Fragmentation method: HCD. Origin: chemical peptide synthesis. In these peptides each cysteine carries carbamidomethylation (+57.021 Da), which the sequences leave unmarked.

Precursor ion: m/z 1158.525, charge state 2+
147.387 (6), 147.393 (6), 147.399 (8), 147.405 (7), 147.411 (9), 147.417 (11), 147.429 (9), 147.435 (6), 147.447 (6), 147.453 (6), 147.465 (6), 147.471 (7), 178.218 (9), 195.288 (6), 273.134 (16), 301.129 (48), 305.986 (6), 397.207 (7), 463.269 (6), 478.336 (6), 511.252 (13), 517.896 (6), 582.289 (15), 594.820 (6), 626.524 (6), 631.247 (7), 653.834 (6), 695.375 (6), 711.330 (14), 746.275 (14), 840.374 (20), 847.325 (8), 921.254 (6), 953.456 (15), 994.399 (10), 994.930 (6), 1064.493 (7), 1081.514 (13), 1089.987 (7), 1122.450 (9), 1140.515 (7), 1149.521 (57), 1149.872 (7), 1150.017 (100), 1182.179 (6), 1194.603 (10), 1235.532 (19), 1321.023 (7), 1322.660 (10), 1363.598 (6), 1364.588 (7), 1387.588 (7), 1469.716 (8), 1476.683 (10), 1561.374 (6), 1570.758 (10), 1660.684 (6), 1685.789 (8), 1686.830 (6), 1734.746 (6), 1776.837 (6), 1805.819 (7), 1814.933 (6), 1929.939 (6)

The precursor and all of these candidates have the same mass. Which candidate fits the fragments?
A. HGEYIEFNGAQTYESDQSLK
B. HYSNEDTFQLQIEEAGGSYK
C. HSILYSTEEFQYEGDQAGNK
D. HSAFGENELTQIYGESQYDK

HYSNEDTFQLQIEEAGGSYK (B).

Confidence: very strong, 99%
Peak assignments: a2 (273.134); b2 (301.129); y3 (397.207); y5 (511.252); y6 (582.289); b5 (631.247); y7 (711.330); b6 (746.275); y8 (840.374); b7 (847.325); y9 (953.456); b8 (994.399); b18-H2O++ (994.930); y10-NH3 (1064.493); y10 (1081.514); y19++ (1089.987); b9 (1122.450); prec-H2O++ (1149.521); prec-NH3++ (1150.017); y11 (1194.603); b10 (1235.532); y12 (1322.660); b11 (1363.598); y13 (1469.716); b12 (1476.683); y14 (1570.758); y15 (1685.789); b14 (1734.746); b15 (1805.819)